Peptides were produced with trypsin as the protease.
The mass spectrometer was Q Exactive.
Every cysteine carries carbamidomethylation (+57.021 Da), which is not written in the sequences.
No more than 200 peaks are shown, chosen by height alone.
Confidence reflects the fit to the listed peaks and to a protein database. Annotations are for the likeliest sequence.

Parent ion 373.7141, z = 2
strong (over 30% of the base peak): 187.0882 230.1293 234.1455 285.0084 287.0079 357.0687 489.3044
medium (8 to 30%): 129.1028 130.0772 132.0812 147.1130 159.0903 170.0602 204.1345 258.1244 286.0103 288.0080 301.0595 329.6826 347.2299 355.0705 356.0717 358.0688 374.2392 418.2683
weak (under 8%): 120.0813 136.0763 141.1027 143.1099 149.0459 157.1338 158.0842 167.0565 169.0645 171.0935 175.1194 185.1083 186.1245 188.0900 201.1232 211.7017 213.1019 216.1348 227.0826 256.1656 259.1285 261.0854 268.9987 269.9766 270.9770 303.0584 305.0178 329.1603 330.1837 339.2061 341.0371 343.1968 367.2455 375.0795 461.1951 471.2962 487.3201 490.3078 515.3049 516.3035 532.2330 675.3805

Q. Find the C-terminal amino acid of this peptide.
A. Residue: lysine (K).

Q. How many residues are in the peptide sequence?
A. 7 amino acid residues.

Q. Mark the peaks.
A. 147.1130 -> y1 +K, 234.1455 -> y2 +S, 347.2299 -> y3 +L, 418.2683 -> y4 +A, 489.3044 -> y5 +A, 675.3805 -> y6 +W, 258.1244 -> b2 +AW, 329.1603 -> b3 +A, 129.1028 -> y1-H2O, 216.1348 -> y2-H2O, 201.1232 -> y4-NH3^2, 471.2962 -> y5-H2O, 329.6826 -> y6-NH3^2, 230.1293 -> a2, 256.1656 -> AAL internal, 343.1968 -> AALS internal, 159.0903 -> immonium W, 259.1285 -> b2 isotope, 330.1837 -> y6-NH3^2 isotope, 490.3078 -> y5 isotope

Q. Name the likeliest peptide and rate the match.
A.
  AWAALSK (prob. 0.99)

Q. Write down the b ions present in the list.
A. b2 and b3.

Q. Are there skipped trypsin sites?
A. None.